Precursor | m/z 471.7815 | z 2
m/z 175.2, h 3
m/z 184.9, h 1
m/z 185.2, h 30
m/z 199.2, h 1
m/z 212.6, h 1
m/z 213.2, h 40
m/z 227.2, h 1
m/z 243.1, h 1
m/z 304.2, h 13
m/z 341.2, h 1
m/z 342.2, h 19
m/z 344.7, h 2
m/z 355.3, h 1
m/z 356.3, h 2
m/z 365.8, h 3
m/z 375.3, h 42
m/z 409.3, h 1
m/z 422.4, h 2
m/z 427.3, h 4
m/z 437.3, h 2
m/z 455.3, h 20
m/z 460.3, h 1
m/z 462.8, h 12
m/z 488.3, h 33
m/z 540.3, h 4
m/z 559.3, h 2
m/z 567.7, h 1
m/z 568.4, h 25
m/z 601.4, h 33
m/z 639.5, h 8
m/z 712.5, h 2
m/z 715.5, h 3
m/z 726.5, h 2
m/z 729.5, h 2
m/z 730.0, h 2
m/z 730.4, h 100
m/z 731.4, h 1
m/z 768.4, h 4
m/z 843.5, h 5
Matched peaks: {"175.2": "y1", "185.2": "a2", "213.2": "b2", "304.2": "y2", "342.2": "b3", "365.8": "y6^2", "375.3": "y3", "422.4": "y7^2", "427.3": "a4", "455.3": "b4", "462.8": "precursor-18^2", "488.3": "y4", "540.3": "a5", "568.4": "b5", "601.4": "y5", "639.5": "b6", "730.4": "y6", "731.4": "y6 iso1", "768.4": "b7", "843.5": "y7"}
Match: VLELLAER (confidence 99%)
Modifications: none; Mass error: -6.5 ppm; Intensity explained: 93%; Cleavages seen: 7 of 7; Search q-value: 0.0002; Protein match: Cysteinyl-tRNA ligase anticodon binding domain-containing protein (AB1Y20_005677, A0AB34J786); Stretches of unproven order: none

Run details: The specimen is from Prymnesium parvum. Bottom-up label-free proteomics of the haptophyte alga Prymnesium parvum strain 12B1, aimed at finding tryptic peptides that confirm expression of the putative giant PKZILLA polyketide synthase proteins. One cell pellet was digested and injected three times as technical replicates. Experimental condition: strain: 12B1; material: lyophilized cell pellet; extract: tryptic peptides (urea/SDS lysate). Digestion enzyme: trypsin. Instrument: Orbitrap Fusion, CID. Fragment m/z values are accurate only to about 0.5.